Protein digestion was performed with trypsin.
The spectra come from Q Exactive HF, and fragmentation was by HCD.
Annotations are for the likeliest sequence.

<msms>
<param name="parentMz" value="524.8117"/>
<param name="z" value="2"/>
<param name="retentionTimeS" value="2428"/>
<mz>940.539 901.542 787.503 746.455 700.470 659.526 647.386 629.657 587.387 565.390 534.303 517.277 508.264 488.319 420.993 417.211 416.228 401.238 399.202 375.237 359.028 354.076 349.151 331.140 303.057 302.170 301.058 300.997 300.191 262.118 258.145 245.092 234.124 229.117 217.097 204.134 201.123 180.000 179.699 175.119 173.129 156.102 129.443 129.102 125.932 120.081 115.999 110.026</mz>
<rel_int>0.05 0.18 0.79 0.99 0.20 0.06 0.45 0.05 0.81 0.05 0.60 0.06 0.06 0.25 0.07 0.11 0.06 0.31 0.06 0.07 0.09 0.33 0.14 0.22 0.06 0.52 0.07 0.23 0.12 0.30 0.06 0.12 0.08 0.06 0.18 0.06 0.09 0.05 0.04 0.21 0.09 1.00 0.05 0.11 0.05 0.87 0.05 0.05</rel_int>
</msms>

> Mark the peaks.
- y1, 175.119
- y2, 375.237
- y3, 488.319
- y4, 587.387
- y5, 700.470
- y6, 787.503
- y7, 901.542
- b2, 262.118
- b3, 349.151
- b2-NH3, 245.092
- b3-H2O, 331.140
- a2, 234.124
- internal SI-CO, 173.129
- internal SI, 201.123
- internal SIV, 300.191
- immonium F, 120.081

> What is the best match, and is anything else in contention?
{"FNSIVLK(lac)R": 0.90}

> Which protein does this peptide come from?
Large ribosomal subunit protein eL18 (LOC113204639, A0A6J1S8U1, Frankliniella occidentalis), residues 43 to 50; it is shared, with other genes numbering 1.

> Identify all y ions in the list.
y1, y2, y3, y4, y5, y6 and y7.

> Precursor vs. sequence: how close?
m/z calculated: 524.8111. Resulting error: +1.1 ppm.